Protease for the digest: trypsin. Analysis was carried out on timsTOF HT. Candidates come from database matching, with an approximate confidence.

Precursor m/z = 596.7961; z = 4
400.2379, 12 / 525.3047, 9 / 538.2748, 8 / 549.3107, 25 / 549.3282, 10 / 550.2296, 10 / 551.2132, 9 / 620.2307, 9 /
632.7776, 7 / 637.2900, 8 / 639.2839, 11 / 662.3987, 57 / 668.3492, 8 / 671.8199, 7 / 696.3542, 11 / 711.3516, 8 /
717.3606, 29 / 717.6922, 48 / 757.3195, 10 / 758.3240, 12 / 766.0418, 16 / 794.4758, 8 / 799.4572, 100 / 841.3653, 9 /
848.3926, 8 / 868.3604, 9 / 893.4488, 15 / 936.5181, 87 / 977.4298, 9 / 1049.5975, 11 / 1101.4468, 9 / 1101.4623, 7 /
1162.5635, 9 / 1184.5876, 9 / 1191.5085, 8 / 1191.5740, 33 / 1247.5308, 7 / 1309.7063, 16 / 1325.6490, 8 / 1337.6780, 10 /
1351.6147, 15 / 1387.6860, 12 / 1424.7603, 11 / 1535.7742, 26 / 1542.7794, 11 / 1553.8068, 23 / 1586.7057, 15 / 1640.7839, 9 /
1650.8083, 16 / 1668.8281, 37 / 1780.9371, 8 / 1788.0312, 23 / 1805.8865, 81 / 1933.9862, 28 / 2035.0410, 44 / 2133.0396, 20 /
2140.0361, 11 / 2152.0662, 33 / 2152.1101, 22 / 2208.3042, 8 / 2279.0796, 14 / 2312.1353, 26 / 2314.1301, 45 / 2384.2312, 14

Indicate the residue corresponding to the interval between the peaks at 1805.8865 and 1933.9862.
For a gap of 128.0997, the match is lysine (K), with residue mass 128.0950.

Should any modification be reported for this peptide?
No.

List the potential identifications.
AYDTKHDENNFIHHLVQFR [confident]

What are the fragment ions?
* 799.4572 = y6
* 936.5181 = y7
* 1805.8865 = y14
* 662.3987 = y5
* 717.6922 = y17 3+ isotope
* 2035.0410 = y16
* 1668.8281 = y13
* 717.3606 = y17 3+
* 1933.9862 = y15
* 1535.7742 = y12-H2O
* 549.3107 = y4
* 1553.8068 = y12
* 2133.0396 = y17-NH3
* 1650.8083 = y13-H2O
* 400.2379 = y6 2+
* 1049.5975 = y8
* 1424.7603 = y11
* 525.3047 = y8 2+

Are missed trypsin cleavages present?
The enzyme failed to cut after K5, giving a count of 1.

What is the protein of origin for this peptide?
DUF4919 domain-containing protein (D1632_02610, A0A3M7LFJ0), residues 120 to 138; the same sequence is also encoded elsewhere (other genes: 1).

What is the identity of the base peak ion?
Ion: y6. m/z: 799.4572. Corresponds to the last 6 residues (HLVQFR), charge 1+.